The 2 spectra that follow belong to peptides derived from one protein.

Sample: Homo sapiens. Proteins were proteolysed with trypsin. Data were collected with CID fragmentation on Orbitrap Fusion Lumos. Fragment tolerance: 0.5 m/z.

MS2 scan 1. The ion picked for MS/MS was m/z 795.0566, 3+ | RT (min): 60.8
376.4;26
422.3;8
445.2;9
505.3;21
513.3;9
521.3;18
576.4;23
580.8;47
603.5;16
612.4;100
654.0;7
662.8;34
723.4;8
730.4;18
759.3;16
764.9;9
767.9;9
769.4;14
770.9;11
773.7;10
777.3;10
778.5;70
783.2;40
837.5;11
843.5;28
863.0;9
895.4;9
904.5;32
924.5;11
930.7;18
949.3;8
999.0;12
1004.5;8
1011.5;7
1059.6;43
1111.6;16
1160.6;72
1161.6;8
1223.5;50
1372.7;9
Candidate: (tmt)-SPVGC(cam)LSETPDSSNM(ox)AEK(tmt) (99%)
Interpreted peaks: 376.4 y1, 422.3 b6(2+), 505.3 y2, 513.3 b3, 576.4 y3, 580.8 b9(2+), 603.5 y9-H2O(2+), 612.4 y9(2+), 654.0 y10-H2O(2+), 662.8 y10(2+), 723.4 y4, 730.4 b5, 764.9 b13-H2O(2+), 770.9 y12(2+), 773.7 b13(2+), 837.5 y5, 843.5 b6, 895.4 b15-H2O(2+), 904.5 b15(2+), 924.5 y6, 1004.5 b17(2+), 1011.5 y7, 1059.6 b8, 1160.6 b9, 1161.6 b9 iso1, 1223.5 y9, 1372.7 b11

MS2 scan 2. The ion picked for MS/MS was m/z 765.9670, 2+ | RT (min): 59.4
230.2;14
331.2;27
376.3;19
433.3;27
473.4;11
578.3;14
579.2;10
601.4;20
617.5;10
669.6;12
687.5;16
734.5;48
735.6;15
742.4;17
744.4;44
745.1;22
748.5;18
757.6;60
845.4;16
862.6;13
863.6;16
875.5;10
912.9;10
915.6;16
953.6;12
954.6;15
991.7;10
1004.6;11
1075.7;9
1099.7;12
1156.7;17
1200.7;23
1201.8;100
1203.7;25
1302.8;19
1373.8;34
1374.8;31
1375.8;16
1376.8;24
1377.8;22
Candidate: (tmt)-TPLQQSTLGK(tmt) (99%)
Interpreted peaks: 331.2 b1, 376.3 y1, 433.3 y2, 669.6 b4, 734.5 y5, 735.6 y5 iso1, 845.4 y6-NH3, 862.6 y6, 1200.7 y9

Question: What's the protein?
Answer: Nucleosome-remodeling factor subunit BPTF (BPTF, Q12830).